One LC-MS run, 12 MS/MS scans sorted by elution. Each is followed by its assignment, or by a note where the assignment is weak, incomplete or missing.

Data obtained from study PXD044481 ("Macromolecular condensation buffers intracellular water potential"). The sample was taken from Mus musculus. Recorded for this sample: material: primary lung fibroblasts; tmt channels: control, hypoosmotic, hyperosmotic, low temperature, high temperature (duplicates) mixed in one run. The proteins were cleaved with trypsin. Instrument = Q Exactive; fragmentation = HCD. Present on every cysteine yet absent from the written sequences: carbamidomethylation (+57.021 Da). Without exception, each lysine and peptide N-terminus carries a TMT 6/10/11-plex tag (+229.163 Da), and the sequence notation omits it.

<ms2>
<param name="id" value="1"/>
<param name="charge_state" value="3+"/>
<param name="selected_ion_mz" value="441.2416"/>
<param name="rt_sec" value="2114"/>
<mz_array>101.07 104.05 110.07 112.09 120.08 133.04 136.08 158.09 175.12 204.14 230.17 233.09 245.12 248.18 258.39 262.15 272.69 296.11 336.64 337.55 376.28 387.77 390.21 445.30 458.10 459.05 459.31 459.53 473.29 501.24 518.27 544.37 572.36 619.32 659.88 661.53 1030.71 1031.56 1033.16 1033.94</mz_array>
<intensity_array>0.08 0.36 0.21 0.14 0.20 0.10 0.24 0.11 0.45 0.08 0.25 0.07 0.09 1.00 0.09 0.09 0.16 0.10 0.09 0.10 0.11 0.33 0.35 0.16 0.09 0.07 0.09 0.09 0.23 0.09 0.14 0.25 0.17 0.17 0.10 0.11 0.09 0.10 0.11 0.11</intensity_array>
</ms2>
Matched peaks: 101.07 -> imm(Q); 104.05 -> imm(M); 112.09 -> imm(R-NH3); 158.09 -> y1-NH3; 175.12 -> y1; 230.17 -> intact tag; 245.12 -> y2-NH3; 262.15 -> y2; 390.21 -> y4; 445.30 -> a3; 473.29 -> b3; 501.24 -> y5-NH3; 518.27 -> y5; 544.37 -> a4; 572.36 -> b4; 619.32 -> y6
Best hit: VSGVMTQGASR (near certain, 99%)
Monoisotopic mass: 1320.7023 Da
Residues whose order the peaks leave open: V1-G3, G8-A9

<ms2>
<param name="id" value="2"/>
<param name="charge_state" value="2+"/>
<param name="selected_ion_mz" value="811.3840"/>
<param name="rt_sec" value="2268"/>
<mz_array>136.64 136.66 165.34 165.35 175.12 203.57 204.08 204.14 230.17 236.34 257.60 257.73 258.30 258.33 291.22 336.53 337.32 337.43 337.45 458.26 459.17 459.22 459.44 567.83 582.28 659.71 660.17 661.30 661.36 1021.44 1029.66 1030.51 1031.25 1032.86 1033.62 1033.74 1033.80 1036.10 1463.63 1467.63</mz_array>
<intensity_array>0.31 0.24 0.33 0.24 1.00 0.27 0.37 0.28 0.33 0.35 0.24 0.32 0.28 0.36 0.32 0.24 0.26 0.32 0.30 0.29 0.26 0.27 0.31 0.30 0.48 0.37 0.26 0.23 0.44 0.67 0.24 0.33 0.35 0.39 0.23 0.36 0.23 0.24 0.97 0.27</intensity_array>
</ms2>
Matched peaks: none made
Best hit: unidentified

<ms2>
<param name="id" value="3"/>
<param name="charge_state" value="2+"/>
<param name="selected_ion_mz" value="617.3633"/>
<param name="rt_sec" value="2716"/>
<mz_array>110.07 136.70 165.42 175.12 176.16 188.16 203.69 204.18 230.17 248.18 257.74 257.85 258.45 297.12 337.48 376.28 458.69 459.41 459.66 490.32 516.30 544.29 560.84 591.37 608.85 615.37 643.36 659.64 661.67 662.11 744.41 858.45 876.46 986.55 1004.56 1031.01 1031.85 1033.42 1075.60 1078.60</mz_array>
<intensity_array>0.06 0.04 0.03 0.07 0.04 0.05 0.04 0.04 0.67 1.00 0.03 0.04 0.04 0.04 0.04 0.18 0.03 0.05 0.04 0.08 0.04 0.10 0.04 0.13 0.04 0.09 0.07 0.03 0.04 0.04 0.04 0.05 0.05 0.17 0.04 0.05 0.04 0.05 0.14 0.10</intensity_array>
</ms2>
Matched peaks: none made
Best hit: unidentified

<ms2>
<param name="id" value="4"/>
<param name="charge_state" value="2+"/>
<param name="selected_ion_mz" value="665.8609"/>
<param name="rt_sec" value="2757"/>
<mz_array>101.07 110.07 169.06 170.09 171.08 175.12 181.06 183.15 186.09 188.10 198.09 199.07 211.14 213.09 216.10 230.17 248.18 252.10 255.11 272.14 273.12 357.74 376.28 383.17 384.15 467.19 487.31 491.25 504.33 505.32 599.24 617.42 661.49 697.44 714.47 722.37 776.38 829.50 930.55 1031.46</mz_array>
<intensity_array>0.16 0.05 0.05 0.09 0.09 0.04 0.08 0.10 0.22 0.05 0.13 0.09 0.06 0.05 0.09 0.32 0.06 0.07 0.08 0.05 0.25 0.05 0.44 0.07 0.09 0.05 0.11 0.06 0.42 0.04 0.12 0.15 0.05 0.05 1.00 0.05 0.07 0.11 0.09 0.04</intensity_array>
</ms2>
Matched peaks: none made
Best hit: unknown

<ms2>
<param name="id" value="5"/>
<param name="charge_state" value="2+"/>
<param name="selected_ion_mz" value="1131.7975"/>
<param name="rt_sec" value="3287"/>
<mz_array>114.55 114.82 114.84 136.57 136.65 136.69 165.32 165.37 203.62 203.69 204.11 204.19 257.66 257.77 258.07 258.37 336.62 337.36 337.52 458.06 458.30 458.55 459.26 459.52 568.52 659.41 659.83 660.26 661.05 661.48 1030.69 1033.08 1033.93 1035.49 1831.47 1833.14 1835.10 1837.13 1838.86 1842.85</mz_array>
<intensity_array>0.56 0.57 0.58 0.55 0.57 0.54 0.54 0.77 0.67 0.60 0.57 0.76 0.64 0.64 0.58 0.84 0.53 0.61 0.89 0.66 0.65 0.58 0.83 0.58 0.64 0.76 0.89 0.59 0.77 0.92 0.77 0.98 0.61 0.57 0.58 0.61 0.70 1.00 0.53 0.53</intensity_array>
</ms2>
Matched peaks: none made
Best hit: no peptide assigned

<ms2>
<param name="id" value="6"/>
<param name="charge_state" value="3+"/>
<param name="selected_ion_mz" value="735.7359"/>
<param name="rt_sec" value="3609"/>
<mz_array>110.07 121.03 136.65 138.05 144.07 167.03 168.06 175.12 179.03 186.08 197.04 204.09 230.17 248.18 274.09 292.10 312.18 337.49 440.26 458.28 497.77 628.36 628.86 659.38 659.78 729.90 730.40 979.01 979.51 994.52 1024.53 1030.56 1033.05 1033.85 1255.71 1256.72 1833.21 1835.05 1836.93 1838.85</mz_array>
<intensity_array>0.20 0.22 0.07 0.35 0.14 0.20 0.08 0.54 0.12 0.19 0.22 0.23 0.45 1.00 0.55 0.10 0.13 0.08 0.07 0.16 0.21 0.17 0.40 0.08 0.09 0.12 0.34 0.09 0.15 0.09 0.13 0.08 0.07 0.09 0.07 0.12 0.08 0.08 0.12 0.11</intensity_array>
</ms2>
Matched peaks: none made
Best hit: unknown

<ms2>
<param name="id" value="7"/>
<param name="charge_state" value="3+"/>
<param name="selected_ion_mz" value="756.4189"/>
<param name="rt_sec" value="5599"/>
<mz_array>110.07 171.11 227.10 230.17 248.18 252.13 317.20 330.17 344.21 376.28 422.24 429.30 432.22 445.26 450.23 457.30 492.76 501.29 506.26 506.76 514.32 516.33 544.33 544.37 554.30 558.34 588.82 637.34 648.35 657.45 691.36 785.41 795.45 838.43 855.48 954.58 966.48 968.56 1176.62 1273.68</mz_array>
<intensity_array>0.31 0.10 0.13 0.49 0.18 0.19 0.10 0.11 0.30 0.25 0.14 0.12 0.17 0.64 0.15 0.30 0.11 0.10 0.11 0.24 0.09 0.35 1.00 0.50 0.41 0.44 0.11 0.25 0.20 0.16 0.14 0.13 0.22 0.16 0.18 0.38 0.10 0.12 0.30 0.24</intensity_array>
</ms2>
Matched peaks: none made
Best hit: unknown

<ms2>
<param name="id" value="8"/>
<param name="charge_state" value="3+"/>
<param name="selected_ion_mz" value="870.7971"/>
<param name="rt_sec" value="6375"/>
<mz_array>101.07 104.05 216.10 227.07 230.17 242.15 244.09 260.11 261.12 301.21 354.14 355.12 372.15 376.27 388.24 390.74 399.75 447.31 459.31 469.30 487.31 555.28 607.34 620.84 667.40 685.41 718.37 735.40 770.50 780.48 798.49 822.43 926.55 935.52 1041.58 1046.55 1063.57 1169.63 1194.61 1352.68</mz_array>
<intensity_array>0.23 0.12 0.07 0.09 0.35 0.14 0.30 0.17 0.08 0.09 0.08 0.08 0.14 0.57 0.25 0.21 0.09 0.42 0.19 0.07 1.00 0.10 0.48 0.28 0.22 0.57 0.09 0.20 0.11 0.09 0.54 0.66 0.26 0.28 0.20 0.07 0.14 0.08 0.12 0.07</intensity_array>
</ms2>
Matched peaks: 101.07 -> imm(Q); 230.17 -> intact tag; 301.21 -> b1; 390.74 -> y7-H2O 2+; 399.75 -> y7 2+; 667.40 -> y6-H2O; 685.41 -> y6; 780.48 -> y7-H2O; 798.49 -> y7; 1046.55 -> y18-H2O 2+
Best hit: ALSCQAPWDRGQRGITLQPAR (long shot, 30%)

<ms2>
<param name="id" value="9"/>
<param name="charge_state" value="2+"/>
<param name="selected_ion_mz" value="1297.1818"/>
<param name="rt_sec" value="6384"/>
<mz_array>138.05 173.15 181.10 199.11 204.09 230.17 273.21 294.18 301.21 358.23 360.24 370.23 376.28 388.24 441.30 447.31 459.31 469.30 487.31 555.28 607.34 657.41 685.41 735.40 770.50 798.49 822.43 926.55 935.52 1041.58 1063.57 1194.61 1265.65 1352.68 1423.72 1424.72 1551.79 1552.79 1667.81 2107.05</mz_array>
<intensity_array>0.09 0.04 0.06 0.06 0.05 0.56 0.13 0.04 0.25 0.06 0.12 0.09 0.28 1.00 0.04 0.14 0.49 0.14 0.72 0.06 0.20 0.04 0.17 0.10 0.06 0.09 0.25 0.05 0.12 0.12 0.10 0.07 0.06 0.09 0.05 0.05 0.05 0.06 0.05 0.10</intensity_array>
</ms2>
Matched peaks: none made
Best hit: none found

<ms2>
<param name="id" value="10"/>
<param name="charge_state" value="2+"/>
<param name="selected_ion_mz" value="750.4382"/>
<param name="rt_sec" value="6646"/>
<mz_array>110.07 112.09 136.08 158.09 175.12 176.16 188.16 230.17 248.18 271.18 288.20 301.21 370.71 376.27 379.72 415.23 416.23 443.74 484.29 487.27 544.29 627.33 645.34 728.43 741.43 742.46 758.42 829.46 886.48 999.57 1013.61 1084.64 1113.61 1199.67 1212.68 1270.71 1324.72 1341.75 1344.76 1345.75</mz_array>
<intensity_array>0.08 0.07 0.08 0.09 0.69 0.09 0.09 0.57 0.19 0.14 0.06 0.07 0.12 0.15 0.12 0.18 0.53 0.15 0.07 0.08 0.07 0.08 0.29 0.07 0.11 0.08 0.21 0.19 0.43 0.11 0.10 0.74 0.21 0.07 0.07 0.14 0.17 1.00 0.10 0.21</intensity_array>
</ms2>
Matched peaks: 112.09 -> imm(R-NH3); 158.09 -> y1-NH3; 175.12 -> y1; 230.17 -> intact tag; 271.18 -> y2-NH3; 288.20 -> y2; 741.43 -> parent-H2O 2+; 829.46 -> b5; 886.48 -> b6; 1113.61 -> b8; 1212.68 -> b9
Best hit: QTLCPGARVLR (likely, 70%)

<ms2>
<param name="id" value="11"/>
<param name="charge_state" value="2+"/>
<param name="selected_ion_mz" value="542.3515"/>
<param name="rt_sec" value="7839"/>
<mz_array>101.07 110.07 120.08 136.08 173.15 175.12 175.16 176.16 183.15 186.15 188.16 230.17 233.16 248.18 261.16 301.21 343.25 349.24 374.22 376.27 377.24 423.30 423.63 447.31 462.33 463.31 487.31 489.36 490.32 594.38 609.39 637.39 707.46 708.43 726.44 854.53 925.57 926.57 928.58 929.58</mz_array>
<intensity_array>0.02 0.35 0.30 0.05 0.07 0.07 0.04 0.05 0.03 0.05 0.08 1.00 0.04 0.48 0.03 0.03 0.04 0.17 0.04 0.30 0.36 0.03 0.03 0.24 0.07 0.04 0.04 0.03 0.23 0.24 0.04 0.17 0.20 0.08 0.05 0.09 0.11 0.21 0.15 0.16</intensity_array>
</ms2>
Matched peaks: none made
Best hit: none found

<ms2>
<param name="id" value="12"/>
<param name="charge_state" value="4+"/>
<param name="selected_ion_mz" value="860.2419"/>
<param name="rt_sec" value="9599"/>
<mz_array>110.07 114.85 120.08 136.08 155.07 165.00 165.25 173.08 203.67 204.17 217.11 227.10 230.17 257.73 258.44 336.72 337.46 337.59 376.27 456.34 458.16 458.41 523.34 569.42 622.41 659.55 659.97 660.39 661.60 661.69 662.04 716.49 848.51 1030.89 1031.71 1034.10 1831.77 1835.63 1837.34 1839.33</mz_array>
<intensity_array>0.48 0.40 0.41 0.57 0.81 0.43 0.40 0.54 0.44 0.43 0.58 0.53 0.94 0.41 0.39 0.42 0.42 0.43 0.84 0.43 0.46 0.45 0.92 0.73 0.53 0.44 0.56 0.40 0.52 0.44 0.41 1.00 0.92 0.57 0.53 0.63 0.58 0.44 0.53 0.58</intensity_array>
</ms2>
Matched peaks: 120.08 -> imm(F); 136.08 -> imm(Y); 230.17 -> intact tag; 376.27 -> y1; 456.34 -> b2; 523.34 -> y2; 569.42 -> b3; 622.41 -> y3; 716.49 -> b4; 848.51 -> y5; 1034.10 -> b14-NH3 2+
Best hit: LLLFPFLSPQKDPEIYTEPEVFK (very likely, 90%)
Monoisotopic mass: 3436.9507 Da
Source protein: Prostacyclin synthase (Ptgis, O35074)
Location: 384-406
Residues whose order the peaks leave open: L1-L2, P5-E18, P19-E20